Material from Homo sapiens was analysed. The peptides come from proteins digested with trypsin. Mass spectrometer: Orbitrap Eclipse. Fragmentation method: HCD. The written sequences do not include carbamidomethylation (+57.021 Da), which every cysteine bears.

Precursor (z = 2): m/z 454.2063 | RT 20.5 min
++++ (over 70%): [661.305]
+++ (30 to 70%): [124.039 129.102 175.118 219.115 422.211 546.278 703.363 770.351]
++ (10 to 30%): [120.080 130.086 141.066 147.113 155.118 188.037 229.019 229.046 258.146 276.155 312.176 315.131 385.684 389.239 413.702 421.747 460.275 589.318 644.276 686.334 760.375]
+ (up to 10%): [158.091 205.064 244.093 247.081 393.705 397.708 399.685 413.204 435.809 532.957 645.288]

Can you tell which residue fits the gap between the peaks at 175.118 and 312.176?
It works out to 137.058, which fits histidine (H) (residue mass 137.059).

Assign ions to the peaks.
175.118: y1
312.176: y2
546.278: y4
661.305: y5
760.375: y6
158.091: y1-NH3
644.276: y5-NH3
219.115: a2
422.211: p-CH4SO++
120.080: imm. F

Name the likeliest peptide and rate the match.
1. M(ox)VDSFHR | confident, 99%
Looks chimeric with: GM(ox)NEALEK (2+), giving y1 147.113, b2 205.064, y2 276.155, y3 389.239, y4 460.275, y5 589.318, y6 703.363